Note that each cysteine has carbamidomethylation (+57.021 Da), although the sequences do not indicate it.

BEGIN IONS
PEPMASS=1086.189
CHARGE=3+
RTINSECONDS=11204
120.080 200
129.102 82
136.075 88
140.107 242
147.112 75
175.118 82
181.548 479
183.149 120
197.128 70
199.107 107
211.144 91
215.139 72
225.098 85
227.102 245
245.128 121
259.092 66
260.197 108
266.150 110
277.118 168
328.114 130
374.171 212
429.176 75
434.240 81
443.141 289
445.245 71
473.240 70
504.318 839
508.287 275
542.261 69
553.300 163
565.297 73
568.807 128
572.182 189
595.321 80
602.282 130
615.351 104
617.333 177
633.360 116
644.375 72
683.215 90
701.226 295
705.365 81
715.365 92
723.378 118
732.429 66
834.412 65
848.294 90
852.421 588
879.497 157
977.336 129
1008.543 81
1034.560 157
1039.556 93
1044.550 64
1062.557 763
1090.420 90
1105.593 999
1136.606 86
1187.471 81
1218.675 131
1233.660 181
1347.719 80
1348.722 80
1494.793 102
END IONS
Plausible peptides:
1. HSVK(+56.03)SQEPLPDDDEEFELPEFVEPFLK | 0.90
Mods: propionylation on K4 | Formula: C149H218N32O50 | Theoretical neutral mass: 3255.5500 Da | Matched intensity: 74% | Cleavages seen: 17 of 26 | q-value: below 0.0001 | Protein match: Pre-mRNA-processing-splicing factor 8 (PRPF8, Q6P2Q9) | Precursor neutral mass: 3255.545 Da | Order not shown by the fragments: H1-S2, V3-K4, P8-L9, P10-E15, P24-F25
Explained peaks: 147.112 y1 | 260.197 y2 | 504.318 y4 | 633.360 y5 | 732.429 y6 | 879.497 y7 | 1008.543 y8 | 1105.593 y9 | 553.300 y9^2+ | 1218.675 y10 | 1347.719 y11 | 1494.793 y12 | 225.098 b2 | 508.287 b4 | 595.321 b5 | 723.378 b6 | 852.421 b7 | 1062.557 b9 | 129.102 y1-H2O | 615.351 y5-H2O | 705.365 b6-H2O | 834.412 b7-H2O | 1044.550 b9-H2O | 1034.560 a9 | 183.149 internal PL-CO | 199.107 internal EP-CO | 211.144 internal PL | 227.102 internal EP | 245.128 internal PF | 259.092 internal EE | 277.118 internal EF | 328.114 internal PDD | 374.171 internal PEF | 443.141 internal PDDD | 473.240 internal PEFV | 572.182 internal PDDDE | 602.282 internal PEFVE | 701.226 internal PDDDEE | 120.080 immonium F | 1348.722 y11 isotope

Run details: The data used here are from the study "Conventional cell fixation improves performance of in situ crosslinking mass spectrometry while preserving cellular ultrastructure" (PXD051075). The study's record names Escherichia coli and Homo sapiens. Sample details: strain: A549; material: cells; treatment: 4% formaldehyde fixation; dose: 1 mM labeling reagent; time: 30 min labeling; medium: Ham's F-12K with 10% FBS. Protein cleavage by trypsin. Recorded with HCD fragmentation (instrument: Orbitrap Eclipse).